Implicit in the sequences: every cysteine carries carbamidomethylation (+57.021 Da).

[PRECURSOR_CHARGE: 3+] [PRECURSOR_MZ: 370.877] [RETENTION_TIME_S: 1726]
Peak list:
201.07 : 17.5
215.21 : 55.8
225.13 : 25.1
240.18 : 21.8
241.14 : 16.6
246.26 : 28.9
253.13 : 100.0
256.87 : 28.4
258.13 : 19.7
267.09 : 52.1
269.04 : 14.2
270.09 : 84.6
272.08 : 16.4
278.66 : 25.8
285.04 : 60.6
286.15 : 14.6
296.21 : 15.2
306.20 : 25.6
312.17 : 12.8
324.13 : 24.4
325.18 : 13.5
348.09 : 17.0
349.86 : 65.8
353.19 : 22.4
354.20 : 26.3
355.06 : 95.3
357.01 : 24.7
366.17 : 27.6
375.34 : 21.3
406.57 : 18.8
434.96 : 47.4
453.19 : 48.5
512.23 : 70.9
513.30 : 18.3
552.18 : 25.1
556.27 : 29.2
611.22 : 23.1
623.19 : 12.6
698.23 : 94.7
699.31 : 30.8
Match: EIGLSVHEVK
Estimated probability: 99%
Other candidates: none close
Mods: none | Elemental formula: C49H83N13O16 | Theoretical neutral mass: 1109.6081 Da | Explained intensity: 39% | Protein: HTH-type transcriptional regulator SlrR (slrR, P71049) | Position in protein: 135-144 | Measured neutral mass: 1109.609 Da
Fragment matches: 246.26 (y2), 375.34 (y3), 512.23 (y4), 611.22 (y5), 306.20 (y5^2+), 698.23 (y6), 349.86 (y6^2+), 406.57 (y7^2+), 434.96 (y8^2+), 225.13 (b2-18), 215.21 (a2), 272.08 (a3), 513.30 (y4 M+1), 699.31 (y6 M+1)

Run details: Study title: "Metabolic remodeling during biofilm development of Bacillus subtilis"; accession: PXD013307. The analysed material came from Bacillus subtilis subsp. subtilis NCIB 3610 = ATCC 6051 = DSM 10. The sample: strain: NCIB 3610; material: pellicle biofilm cells; time: 32 h. The sample was digested using trypsin. Fragmentation mode: HCD. Fragment tolerance: 0.5 m/z.